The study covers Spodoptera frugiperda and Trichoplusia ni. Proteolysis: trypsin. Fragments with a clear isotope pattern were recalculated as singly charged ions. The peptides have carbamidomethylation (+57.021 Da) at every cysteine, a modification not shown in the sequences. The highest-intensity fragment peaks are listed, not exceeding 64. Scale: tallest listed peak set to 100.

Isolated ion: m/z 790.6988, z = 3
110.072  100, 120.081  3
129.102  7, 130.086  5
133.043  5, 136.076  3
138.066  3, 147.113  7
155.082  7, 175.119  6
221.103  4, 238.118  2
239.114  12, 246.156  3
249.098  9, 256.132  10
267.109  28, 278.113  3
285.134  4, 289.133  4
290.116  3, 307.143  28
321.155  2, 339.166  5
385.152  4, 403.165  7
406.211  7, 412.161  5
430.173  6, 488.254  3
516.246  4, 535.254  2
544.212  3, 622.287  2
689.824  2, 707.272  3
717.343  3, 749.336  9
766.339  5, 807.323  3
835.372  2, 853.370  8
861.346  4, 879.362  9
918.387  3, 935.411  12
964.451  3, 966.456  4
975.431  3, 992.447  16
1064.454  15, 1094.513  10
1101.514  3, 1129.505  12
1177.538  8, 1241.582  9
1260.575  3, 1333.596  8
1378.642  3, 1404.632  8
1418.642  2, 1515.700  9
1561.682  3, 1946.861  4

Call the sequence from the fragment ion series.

The precursor ion at m/z 790.6988 carries charge 3+, so its neutral mass is 2369.075 Da.

y ions read from the C-terminal end; the starting point is water plus a proton (19.018):
y1 147.113: +128.095 = K
y2 307.143: +160.030 = C(+57.02)
y3 406.211: +99.068 = V
y4 535.254: +129.043 = E
y5 622.287: +87.033 = S
y7 766.339: +144.052 = possibly G + S (order not shown)
y8 853.370: +87.031 = S
y9 966.456: +113.086 = L/I
y? 1094.513: +128.057 = possibly Q, or A + G (order not shown)
y? 1241.582: +147.069 = F
y? 1378.642: +137.060 = H
From the last y ion to the whole peptide (MH+): 991.44 = residues left unassigned

Reading the b ions from the N-terminus, with a proton (1.007) as the start:
b2 267.109: +266.102 = possibly E + H (order not shown)
b3 430.173: +163.064 = Y
b4 544.212: +114.039 = N
b5 707.272: +163.060 = Y
b7 879.362: +172.090 = possibly A + T (order not shown)
b8 992.447: +113.085 = L/I
b9 1129.505: +137.058 = H
b11 1333.596: +204.091 = possibly F + G (order not shown)
b12 1404.632: +71.036 = A

The complement of y 1094.513 lies 57.02 from b 1333.596: G

Sequence with mass gaps: [gap 266.102]YNY[gap 172.090]LHFGALS[gap 144.052]SEVCK. I and L are not distinguished.

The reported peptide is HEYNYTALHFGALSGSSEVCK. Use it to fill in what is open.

266.102 Da is HE, whose residues add up to 266.102.
172.090 Da is TA, whose residues add up to 172.085.
144.052 Da is GS, whose residues add up to 144.053.
Peptide mass: 2369.075 Da (calculated).

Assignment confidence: 99%
Peak annotations: 147.11 (y1), 307.14 (y2), 406.21 (y3), 535.25 (y4), 622.29 (y5), 766.34 (y7), 853.37 (y8), 966.46 (y9), 1094.51 (y11), 1241.58 (y12), 1378.64 (y13), 689.82 (y13(2+)), 267.11 (b2), 430.17 (b3), 544.21 (b4), 707.27 (b5), 879.36 (b7), 992.45 (b8), 1129.51 (b9), 1333.60 (b11), 1404.63 (b12), 129.10 (y1-H2O), 130.09 (y1-NH3), 289.13 (y2-H2O), 290.12 (y2-NH3), 249.10 (b2-H2O), 412.16 (b3-H2O), 861.35 (b7-H2O), 1946.86 (b18-H2O), 239.11 (a2), 964.45 (a8), 1101.51 (a9), 278.11 (internal-YN), 285.13 (internal-HF), 110.07 (imm. H), 120.08 (imm. F), 133.04 (imm. C(cam)), 136.08 (imm. Y)